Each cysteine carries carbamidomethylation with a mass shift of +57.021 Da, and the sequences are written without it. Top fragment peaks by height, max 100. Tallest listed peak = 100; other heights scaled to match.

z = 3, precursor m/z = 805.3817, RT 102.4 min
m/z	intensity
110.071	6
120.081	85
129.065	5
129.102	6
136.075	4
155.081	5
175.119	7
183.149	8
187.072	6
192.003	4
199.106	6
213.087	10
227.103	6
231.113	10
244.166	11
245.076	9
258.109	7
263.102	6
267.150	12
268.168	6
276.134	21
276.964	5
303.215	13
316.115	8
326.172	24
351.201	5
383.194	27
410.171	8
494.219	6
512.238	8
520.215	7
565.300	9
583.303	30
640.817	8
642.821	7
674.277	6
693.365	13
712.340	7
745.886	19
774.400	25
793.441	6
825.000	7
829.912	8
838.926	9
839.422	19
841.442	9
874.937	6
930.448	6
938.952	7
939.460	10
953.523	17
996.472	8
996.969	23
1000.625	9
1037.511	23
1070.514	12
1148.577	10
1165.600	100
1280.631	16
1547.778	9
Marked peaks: 303.215 = y2 +RK, 565.300 = y4 +FD, 693.365 = y5 +Q, 953.523 = y7 +LF, 1165.600 = y9 +PD, 583.303 = y9(2+), 1280.631 = y10 +D, 640.817 = y10(2+), 745.886 = y12(2+) +PL, 1547.778 = y13 +G, 774.400 = y13(2+), 838.926 = y14(2+) +E, 938.952 = y16(2+) +EA, 996.472 = y17(2+) +D, 129.065 = b2 +GA, 276.134 = b3 +F, 129.102 = y1-H2O, 1148.577 = y9-NH3, 829.912 = y14-H2O(2+), 930.448 = y16-NH3(2+), 520.215 = b5-H2O, 155.081 = GP internal, 187.072 = EG internal, 213.087 = DP internal, 245.076 = DE internal, 258.109 = AEG internal, 263.102 = FD internal, 316.115 = DEA internal, 326.172 = PLD internal, 383.194 = GPLD internal, 410.171 = FFD internal, 120.081 = imm. F, 939.460 = y16(2+) 13C
Match: GAFFDEAEGPLDPDLFQFDRK
Confidence: confident
Mods: none | Source protein: Putative rRNA methyltransferase (TGME49_207990, S8GUX4) | Organism: Toxoplasma gondii | Order taken from the database: G1-A2, E6-A7, P10-L11, P13-D14, L15-F16, F18-D19, R20-K21

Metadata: The sample was prepared from Toxoplasma gondii ME49. Proteolytic enzyme: trypsin. The data come from Orbitrap Eclipse.